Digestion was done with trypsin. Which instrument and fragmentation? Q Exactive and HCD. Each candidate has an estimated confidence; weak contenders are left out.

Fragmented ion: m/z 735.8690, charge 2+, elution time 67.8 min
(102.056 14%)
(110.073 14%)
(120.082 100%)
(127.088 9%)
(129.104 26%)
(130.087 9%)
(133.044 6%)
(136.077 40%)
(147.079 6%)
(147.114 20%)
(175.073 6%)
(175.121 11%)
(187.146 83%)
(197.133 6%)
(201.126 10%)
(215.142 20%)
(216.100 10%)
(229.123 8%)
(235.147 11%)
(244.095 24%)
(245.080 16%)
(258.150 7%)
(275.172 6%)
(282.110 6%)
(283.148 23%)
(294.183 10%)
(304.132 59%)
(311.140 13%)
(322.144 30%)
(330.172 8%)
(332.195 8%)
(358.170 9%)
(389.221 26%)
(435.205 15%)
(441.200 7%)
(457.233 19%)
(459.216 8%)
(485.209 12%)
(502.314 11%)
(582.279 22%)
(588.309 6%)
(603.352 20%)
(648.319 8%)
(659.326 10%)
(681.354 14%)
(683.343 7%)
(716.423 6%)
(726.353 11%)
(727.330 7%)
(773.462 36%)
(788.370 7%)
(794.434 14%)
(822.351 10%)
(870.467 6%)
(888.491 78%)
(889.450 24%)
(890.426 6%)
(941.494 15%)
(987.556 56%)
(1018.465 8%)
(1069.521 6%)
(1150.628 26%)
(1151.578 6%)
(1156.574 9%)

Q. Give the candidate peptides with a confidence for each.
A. GDAASQFLVFC[Carbamidomethyl]QK - confident, 99%

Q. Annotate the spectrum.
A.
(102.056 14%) ?
(110.073 14%) ?
(120.082 100%) immonium F
(127.088 9%) ?
(129.104 26%) y1-H2O
(130.087 9%) y1-NH3
(133.044 6%) immonium C(cam)
(136.077 40%) ?
(147.079 6%) ?
(147.114 20%) y1
(175.073 6%) ?
(175.121 11%) ?
(187.146 83%) ?
(197.133 6%) ?
(201.126 10%) ?
(215.142 20%) ?
(216.100 10%) a3
(229.123 8%) ?
(235.147 11%) ?
(244.095 24%) b3
(245.080 16%) ?
(258.150 7%) y2-NH3
(275.172 6%) y2
(282.110 6%) ?
(283.148 23%) ?
(294.183 10%) ?
(304.132 59%) ?
(311.140 13%) ?
(322.144 30%) ?
(330.172 8%) ?
(332.195 8%) ?
(358.170 9%) ?
(389.221 26%) int. QFL
(435.205 15%) y3
(441.200 7%) ?
(457.233 19%) ?
(459.216 8%) ?
(485.209 12%) ?
(502.314 11%) ?
(582.279 22%) y4
(588.309 6%) ?
(603.352 20%) ?
(648.319 8%) ?
(659.326 10%) ?
(681.354 14%) y5
(683.343 7%) ?
(716.423 6%) ?
(726.353 11%) ?
(727.330 7%) ?
(773.462 36%) ?
(788.370 7%) ?
(794.434 14%) y6
(822.351 10%) ?
(870.467 6%) ?
(888.491 78%) ?
(889.450 24%) b9
(890.426 6%) ?
(941.494 15%) y7
(987.556 56%) ?
(1018.465 8%) ?
(1069.521 6%) ?
(1150.628 26%) ?
(1151.578 6%) ?
(1156.574 9%) y9